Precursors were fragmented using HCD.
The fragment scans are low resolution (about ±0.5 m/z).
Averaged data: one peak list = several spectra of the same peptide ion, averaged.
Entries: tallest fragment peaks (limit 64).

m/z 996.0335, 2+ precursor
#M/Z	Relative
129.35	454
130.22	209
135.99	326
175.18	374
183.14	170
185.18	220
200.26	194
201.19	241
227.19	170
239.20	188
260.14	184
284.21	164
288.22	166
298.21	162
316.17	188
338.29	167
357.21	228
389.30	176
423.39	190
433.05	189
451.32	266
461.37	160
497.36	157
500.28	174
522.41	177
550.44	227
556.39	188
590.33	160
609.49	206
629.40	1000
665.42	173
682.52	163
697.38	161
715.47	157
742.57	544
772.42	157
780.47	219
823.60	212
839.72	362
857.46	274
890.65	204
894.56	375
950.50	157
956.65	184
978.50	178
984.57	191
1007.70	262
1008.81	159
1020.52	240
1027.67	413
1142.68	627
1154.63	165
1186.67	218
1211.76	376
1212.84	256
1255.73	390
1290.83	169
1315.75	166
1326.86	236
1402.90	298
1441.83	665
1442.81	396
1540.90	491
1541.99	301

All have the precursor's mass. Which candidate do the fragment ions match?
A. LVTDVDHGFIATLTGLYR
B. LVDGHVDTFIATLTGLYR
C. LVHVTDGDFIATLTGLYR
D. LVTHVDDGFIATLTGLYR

D.

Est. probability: 0.99
Matched peaks: 135.99 [Imm-Y] | 175.18 [y1] | 185.18 [a2] | 338.29 [y2] | 423.39 [a4] | 451.32 [y3 or b4] | 522.41 [a5] | 550.44 [b5] | 609.49 [y5] | 665.42 [b6] | 742.57 [b14^2] | 780.47 [b7] | 823.60 [y7] | 839.72 [y15^2] | 894.56 [y8] | 984.57 [b9] | 1007.70 [y9] | 1008.81 [y9 M+1] | 1154.63 [y10] | 1211.76 [y11] | 1212.84 [y11 M+1] | 1326.86 [y12] | 1441.83 [y13] | 1442.81 [y13 M+1] | 1540.90 [y14] | 1541.99 [y14 M+1]